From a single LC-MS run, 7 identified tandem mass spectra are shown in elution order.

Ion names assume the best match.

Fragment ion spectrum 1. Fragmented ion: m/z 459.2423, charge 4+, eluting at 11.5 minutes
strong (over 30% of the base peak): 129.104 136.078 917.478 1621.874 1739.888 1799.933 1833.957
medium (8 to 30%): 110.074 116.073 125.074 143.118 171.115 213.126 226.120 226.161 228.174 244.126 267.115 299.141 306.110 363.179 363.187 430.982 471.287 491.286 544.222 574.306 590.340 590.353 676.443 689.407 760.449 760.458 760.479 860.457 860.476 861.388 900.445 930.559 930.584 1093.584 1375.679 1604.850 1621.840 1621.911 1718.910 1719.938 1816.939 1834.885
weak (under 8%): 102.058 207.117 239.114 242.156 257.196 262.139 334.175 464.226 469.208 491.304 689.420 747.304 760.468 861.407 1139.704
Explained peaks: [(1833.957, "parent"), (136.078, "imm. Y"), (917.478, "parent^2"), (491.286, "y4"), (110.074, "imm. H"), (590.353, "y5"), (860.457, "y15^2"), (1604.850, "y14-H2O"), (760.458, "y7"), (363.187, "y3"), (930.559, "y9"), (464.226, "PQTH internal"), (334.175, "YAV internal"), (689.420, "y6")]
Ranking: {"NPQTHYYAVAVVKKDT": "90%"}

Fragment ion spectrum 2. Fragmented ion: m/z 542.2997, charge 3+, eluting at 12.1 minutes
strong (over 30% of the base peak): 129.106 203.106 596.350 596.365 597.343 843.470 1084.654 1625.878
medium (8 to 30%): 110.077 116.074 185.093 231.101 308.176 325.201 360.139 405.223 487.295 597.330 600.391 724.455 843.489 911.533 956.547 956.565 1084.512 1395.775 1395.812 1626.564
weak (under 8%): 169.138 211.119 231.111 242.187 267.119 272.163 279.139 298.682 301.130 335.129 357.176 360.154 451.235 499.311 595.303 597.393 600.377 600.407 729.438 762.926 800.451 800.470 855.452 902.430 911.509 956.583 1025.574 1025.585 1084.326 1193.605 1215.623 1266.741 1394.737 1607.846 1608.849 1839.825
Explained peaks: [(596.350, "y6"), (203.106, "a2"), (231.101, "b2"), (325.201, "PAR internal"), (360.139, "b3"), (724.455, "y7"), (272.163, "y3"), (499.311, "y5"), (298.682, "y6^2"), (451.235, "b7^2")]
Ranking: {"TEELKNWKPARPVG": "90%"}

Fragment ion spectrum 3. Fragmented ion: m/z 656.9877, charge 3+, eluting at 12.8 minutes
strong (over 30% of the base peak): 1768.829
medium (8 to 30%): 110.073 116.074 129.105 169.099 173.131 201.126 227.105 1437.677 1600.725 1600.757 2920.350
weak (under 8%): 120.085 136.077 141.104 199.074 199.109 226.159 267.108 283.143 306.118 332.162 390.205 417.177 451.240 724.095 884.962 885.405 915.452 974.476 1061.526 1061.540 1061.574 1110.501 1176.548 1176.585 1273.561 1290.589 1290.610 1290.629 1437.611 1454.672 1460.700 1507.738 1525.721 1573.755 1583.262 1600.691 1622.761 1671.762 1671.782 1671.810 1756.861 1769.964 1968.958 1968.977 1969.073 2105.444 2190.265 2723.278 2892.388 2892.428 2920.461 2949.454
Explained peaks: [(1768.829, "y16"), (173.131, "a2"), (1600.725, "y14"), (1437.677, "y13"), (201.126, "b2"), (169.099, "PA internal"), (141.104, "PA-CO internal"), (332.162, "PAY internal"), (136.077, "imm. Y"), (1290.610, "y12"), (1671.782, "y15"), (1061.540, "y10"), (390.205, "y4"), (1273.561, "y12-NH3"), (1968.958, "parent"), (1460.700, "b13-H2O"), (1176.548, "y11")]
Ranking: {"TVPAYFNDSQRQATKDAG": "90%"}

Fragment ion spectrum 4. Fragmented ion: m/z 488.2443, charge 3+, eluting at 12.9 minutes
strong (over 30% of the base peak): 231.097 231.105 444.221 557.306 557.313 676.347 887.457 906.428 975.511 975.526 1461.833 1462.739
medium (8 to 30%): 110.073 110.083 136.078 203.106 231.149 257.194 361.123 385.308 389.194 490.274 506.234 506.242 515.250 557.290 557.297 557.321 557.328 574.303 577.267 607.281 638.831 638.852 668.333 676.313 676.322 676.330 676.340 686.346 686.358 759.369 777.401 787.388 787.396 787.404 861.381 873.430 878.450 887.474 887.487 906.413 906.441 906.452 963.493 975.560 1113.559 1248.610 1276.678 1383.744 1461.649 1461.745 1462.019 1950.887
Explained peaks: [(444.221, "y4"), (557.306, "y5"), (231.097, "y2"), (906.428, "b8"), (1276.678, "y11"), (686.346, "y6"), (759.369, "b7-H2O"), (676.340, "b6"), (136.078, "imm. Y"), (577.267, "b5"), (777.401, "b7"), (787.396, "y7"), (506.234, "b4"), (638.831, "y11^2"), (389.194, "b7^2"), (668.333, "y6-H2O"), (490.274, "YRAV internal")]
Ranking: {"GEYRAVTELGRPD": "90%"}

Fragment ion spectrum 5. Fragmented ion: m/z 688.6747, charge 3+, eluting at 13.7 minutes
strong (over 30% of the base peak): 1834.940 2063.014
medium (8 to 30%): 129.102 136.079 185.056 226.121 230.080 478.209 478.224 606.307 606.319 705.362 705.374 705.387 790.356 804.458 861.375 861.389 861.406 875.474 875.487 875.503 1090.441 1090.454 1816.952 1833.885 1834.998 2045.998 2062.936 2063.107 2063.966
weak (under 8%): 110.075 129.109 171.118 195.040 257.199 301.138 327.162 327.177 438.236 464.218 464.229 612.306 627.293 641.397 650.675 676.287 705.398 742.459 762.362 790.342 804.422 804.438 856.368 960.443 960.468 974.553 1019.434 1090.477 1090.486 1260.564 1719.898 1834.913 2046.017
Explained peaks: [(1834.940, "y16"), (606.307, "y5"), (478.209, "y4"), (875.487, "y8"), (230.080, "b2"), (1090.454, "b9"), (1816.952, "y16-H2O"), (705.374, "y6"), (790.356, "PQTHYY internal"), (804.438, "y7"), (856.368, "b7"), (627.293, "PQTHY internal"), (464.229, "PQTH internal"), (1719.898, "y15-H2O"), (974.553, "y9"), (1019.434, "b8"), (1260.564, "b11")]
Ranking: {"DNPQTHYYAVAVVKKDTD": "99%"}

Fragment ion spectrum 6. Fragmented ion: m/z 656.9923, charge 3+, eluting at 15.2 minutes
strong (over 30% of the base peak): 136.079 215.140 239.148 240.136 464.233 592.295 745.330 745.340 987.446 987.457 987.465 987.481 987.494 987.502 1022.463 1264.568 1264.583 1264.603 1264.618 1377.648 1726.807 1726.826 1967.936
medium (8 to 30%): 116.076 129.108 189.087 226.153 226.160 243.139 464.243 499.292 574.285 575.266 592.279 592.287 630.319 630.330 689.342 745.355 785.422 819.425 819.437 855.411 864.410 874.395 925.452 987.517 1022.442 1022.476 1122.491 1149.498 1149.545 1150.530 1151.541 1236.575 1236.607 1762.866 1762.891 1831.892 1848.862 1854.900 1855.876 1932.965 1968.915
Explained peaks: [(987.481, "b9"), (215.140, "a2"), (592.295, "y5"), (1264.583, "b11"), (464.233, "y4"), (1377.648, "b12"), (1726.826, "y15"), (574.285, "y5-H2O"), (819.425, "y7"), (1762.866, "b15"), (1151.541, "b10 13C"), (925.452, "b16^2"), (855.411, "b8-NH3"), (1855.876, "y16"), (785.422, "b7"), (1150.530, "b10"), (575.266, "y5-NH3"), (689.342, "b12^2"), (1831.892, "b16-H2O"), (499.292, "IQKE internal"), (189.087, "y2-H2O")]
Ranking: {"LEDGRTLSDYNIQKEST": "99%"}

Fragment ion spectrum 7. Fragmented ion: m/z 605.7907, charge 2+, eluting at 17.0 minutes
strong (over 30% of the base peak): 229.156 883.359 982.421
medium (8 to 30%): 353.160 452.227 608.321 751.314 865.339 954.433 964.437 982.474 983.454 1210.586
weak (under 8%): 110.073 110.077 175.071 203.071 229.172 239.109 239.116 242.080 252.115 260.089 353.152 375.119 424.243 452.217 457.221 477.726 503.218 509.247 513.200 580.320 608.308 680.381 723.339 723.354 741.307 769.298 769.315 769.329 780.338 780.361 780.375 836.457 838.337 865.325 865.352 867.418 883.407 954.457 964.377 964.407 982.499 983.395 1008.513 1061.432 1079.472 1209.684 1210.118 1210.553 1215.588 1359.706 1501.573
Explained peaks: [(982.421, "b10"), (229.156, "y2"), (883.359, "b9"), (954.433, "a10"), (751.314, "b8-H2O"), (865.339, "b9-H2O"), (452.227, "VTHN internal"), (353.160, "THN internal"), (964.407, "b10-H2O"), (239.116, "TH internal"), (769.315, "b8"), (175.071, "a2"), (836.457, "y8"), (375.119, "b4"), (1079.472, "b11"), (242.080, "b3-H2O"), (110.073, "imm. H"), (680.381, "y6"), (513.200, "b6-H2O"), (1008.513, "y10"), (260.089, "b3")]
Ranking: {"DSGDGVTHNVPI": "98%"}

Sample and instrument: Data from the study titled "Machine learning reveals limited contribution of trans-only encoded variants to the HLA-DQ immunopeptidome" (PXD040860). The sample was taken from Homo sapiens. Recorded for this sample: run type: fraction series; strain: IHW09100; material: HLA-homozygous B lymphoblastoid cells; medium: RPMI with 15% fetal bovine serum and sodium pyruvate; extract: HLA-DQ-bound peptides (SPVL3 antibody affinity eluate); fraction: RP-HPLC fraction 18. A protease was not used on the sample before the peptides were measured. Instrument = TripleTOF 5600.